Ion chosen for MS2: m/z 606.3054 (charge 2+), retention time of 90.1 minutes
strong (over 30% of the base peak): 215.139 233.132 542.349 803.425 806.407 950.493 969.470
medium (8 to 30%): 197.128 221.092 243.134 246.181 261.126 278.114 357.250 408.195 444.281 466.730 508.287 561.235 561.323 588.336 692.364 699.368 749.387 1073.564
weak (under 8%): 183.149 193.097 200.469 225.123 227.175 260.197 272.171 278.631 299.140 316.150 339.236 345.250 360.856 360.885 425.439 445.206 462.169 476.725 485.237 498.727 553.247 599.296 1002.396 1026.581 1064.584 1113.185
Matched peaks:
246.181,y2 +VK
345.250,y3 +V
561.323,y5 +SE
692.364,y6 +M
749.387,y7 +G
806.407,y8 +G
969.470,y9 +Y
485.237,y9++
243.134,b2 +EI
476.725,y9-NH3++
225.123,b2-H2O
445.206,b4-H2O
215.139,a2
193.097,YG-CO internal
221.092,YG internal
278.114,YGG internal
316.150,SEV internal
Best candidate: EIYGGMSEVVK
Confidence: very strong, 99%
Modified residues: none | Formula: C53H86N12O18S | Calculated monoisotopic mass: 1210.5904 Da | Share of listed intensity explained: 45% | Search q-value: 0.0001 | Source protein: 3-dehydroquinate synthase (aroB, Q8KCK9) | Order not fixed by the main ion series: E1-I2, S7-E8, V10-K11
Apparently also in the isolation window: M[Oxidation]IFSQGSSPLK/2 at m/z 605.81, with y2 260.197, b2 261.126, y3 357.250, b3 408.195, y4 444.281, y6 588.336, y8 803.425, y9 950.493

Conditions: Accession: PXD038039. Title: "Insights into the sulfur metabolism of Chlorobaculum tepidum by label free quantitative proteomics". The sample was obtained from Chlorobaculum tepidum TLS. Sample conditions: material: whole cell lysate; time: 40 hours post incubation. The digesting enzyme was trypsin. Fragmentation was carried out by HCD.